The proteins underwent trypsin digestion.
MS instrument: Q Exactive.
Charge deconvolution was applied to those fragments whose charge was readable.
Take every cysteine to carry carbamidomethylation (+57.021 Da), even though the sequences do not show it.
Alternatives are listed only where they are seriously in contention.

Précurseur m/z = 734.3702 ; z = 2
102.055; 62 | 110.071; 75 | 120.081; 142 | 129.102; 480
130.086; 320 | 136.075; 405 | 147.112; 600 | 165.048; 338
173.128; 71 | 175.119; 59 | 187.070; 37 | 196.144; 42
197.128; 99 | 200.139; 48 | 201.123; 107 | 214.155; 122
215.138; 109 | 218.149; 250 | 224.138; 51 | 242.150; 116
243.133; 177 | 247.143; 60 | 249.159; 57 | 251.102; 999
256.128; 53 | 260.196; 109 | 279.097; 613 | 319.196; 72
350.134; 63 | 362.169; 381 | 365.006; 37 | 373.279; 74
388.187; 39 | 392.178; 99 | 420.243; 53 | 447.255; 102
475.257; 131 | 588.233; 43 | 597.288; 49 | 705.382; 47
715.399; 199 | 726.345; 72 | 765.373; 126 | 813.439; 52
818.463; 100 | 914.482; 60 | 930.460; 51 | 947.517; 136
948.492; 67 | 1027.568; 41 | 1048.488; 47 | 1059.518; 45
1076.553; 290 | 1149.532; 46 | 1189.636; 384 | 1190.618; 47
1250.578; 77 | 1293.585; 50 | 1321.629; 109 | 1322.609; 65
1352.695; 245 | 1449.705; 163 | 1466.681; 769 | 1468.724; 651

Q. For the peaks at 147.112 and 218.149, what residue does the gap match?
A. Gap of 71.037 observed, consistent with residue mass 71.037 for alanine (A).

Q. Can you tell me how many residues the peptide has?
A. A total of 12 residues.

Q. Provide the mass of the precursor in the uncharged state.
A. Taking the proton mass 1.00728 off the m/z and then multiplying by 2 gives 1466.726 Da.

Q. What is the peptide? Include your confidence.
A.
* DYLEELRETTAK	0.99

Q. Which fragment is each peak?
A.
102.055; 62 immonium E | 110.071; 75 ? | 120.081; 142 ? | 129.102; 480 y1-H2O
130.086; 320 y1-NH3 | 136.075; 405 immonium Y | 147.112; 600 y1 | 165.048; 338 ?
173.128; 71 ? | 175.119; 59 ? | 187.070; 37 ? | 196.144; 42 ?
197.128; 99 ? | 200.139; 48 y2-H2O | 201.123; 107 y2-NH3 | 214.155; 122 ?
215.138; 109 int LE-CO | 218.149; 250 y2 | 224.138; 51 ? | 242.150; 116 ?
243.133; 177 int LE | 247.143; 60 ? | 249.159; 57 ? | 251.102; 999 a2
256.128; 53 ? | 260.196; 109 ? | 279.097; 613 b2 | 319.196; 72 y3
350.134; 63 ? | 362.169; 381 ? | 365.006; 37 ? | 373.279; 74 ?
388.187; 39 ? | 392.178; 99 b3 | 420.243; 53 y4 | 447.255; 102 ?
475.257; 131 ? | 588.233; 43 ? | 597.288; 49 ? | 705.382; 47 y6
715.399; 199 ? | 726.345; 72 ? | 765.373; 126 ? | 813.439; 52 ?
818.463; 100 y7 | 914.482; 60 ? | 930.460; 51 ? | 947.517; 136 y8
948.492; 67 ? | 1027.568; 41 ? | 1048.488; 47 b8 | 1059.518; 45 y9-NH3
1076.553; 290 y9 | 1149.532; 46 b9 | 1189.636; 384 y10 | 1190.618; 47 ?
1250.578; 77 b10 | 1293.585; 50 ? | 1321.629; 109 b11 | 1322.609; 65 ?
1352.695; 245 y11 | 1449.705; 163 ? | 1466.681; 769 ? | 1468.724; 651 ?